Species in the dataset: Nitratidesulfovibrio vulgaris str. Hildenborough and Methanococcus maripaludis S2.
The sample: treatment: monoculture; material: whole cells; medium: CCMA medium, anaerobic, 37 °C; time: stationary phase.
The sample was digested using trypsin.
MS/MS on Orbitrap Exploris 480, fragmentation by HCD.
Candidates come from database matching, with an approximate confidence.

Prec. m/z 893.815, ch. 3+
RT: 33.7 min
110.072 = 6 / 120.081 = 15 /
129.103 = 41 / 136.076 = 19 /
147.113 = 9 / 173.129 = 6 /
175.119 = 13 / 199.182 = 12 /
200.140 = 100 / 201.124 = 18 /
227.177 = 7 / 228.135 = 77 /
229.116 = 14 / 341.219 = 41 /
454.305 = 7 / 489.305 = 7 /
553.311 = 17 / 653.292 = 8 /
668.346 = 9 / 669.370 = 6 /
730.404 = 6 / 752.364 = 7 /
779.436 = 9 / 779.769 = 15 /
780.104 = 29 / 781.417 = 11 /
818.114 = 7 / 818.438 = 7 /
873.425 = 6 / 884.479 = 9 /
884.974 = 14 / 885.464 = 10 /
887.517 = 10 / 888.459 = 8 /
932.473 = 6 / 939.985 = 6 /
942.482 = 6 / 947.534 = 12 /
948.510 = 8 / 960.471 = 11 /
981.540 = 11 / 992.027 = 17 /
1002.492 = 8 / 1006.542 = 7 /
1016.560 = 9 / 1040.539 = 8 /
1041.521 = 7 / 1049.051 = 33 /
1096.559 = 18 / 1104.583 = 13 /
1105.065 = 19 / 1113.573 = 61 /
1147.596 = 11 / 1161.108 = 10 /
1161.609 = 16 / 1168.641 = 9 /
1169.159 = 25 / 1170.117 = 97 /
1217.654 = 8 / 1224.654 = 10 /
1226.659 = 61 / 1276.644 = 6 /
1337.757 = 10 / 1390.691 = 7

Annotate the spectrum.
175.119 is y1; 553.311 is y4; 668.346 is y5; 781.417 is y6; 981.540 is y8; 1096.559 is y9; 1224.654 is y10; 1337.757 is y11; 669.370 is y11++; 884.479 is y15++; 948.510 is y16++; 992.027 is y17++; 1049.051 is y18++; 1113.573 is y19++; 1170.117 is y20++; 1226.659 is y21++; 228.135 is b2; 341.219 is b3; 454.305 is b4; 1006.542 is b18++; 939.985 is y16-NH3++; 1040.539 is y18-NH3++; 1105.065 is y19-NH3++; 1161.108 is y20-H2O++; 1161.609 is y20-NH3++; 1217.654 is y21-H2O++; 200.140 is a2; 173.129 is int. TV-CO; 199.182 is int. II-CO; 201.124 is int. TV; 227.177 is int. II; 136.076 is Imm-Y; 884.974 is y15++ iso1

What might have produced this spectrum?
1. NIILENSQTSEILKDTVIDSYKR (0.99)